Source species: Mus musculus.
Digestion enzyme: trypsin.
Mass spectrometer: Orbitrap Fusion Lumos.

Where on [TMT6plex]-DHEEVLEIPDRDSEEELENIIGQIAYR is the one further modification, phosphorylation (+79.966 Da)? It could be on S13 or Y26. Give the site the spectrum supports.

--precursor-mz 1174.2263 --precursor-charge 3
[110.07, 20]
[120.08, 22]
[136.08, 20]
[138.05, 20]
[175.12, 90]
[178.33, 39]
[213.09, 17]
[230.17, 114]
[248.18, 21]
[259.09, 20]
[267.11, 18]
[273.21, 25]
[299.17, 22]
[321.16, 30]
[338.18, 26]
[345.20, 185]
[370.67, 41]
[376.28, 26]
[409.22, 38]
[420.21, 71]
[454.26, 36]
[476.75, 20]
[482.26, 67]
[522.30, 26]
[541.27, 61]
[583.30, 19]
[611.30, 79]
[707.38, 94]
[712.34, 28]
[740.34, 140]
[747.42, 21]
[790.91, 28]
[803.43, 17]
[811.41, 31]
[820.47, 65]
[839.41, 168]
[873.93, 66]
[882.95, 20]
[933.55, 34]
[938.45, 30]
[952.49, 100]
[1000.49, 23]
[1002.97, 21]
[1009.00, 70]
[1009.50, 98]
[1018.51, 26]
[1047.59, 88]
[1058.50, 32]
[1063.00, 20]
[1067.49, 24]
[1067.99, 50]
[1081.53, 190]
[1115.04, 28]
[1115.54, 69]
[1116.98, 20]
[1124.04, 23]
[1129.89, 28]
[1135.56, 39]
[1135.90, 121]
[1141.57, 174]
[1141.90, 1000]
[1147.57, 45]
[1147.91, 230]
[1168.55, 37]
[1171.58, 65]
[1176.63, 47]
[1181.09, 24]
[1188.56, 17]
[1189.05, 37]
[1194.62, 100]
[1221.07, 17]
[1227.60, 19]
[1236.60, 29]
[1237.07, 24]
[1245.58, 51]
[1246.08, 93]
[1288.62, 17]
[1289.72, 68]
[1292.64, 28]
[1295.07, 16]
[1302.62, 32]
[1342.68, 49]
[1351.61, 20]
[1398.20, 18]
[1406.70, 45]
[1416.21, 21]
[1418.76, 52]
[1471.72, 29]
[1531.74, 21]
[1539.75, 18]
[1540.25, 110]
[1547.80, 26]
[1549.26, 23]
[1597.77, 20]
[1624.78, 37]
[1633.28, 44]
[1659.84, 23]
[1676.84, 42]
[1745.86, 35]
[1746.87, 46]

[TMT6plex]-DHEEVLEIPDRDS[Phospho]EEELENIIGQIAYR, modified at S13. Modification at S13 explains y6 at 707.38, y9 at 1047.59 and y11 at 1289.72; modification at Y26 does not.

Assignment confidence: very strong, 99%
Fragment assignments: imm H = 110.07; imm Y = 136.08; y1 = 175.12; int. PD = 213.09; whole tag = 230.17; int. EE = 259.09; int. HE = 267.11; int. IGQ = 299.17; y2-NH3 = 321.16; y2 = 338.18; b1 = 345.20; b4 2+ = 370.67; y3 = 409.22; b5 2+ = 420.21; a2 = 454.26; b6 2+ = 476.75; b2 = 482.26; y4 = 522.30; b7 2+ = 541.27; a3 = 583.30; b3 = 611.30; y6 = 707.38; a4 = 712.34; b4 = 740.34; a5 = 811.41; y7 = 820.47; b5 = 839.41; b13-H3PO4 2+ = 873.93; y8 = 933.55; b14-H3PO4 2+ = 938.45; b6 = 952.49; b15-H3PO4 2+ = 1002.97; y17-H3PO4 2+ = 1009.00; y17-H3PO4 2+ isotope = 1009.50; y9 = 1047.59; b16-H3PO4 2+ = 1067.49; b16-H3PO4 2+ isotope = 1067.99; b7 = 1081.53; y19-H3PO4 2+ = 1115.04; y19-H3PO4 2+ isotope = 1115.54; b17-H3PO4 2+ = 1124.04; parent-H3PO4 3+ = 1141.57; parent-NH3 3+ = 1168.55; y20-H3PO4 2+ = 1171.58; y10 = 1176.63; b18-H3PO4 2+ = 1188.56; b18-H3PO4 2+ isotope = 1189.05; b8 = 1194.62; b19-H3PO4 2+ = 1245.58; b19-H3PO4 2+ isotope = 1246.08; y11 = 1289.72; y22-H3PO4 2+ = 1292.64; b10 = 1406.70; y12 = 1418.76; y26-H3PO4 2+ = 1539.75; y13 = 1547.80; y14 = 1676.84; y15-H3PO4 = 1745.86; y15-H3PO4 isotope = 1746.87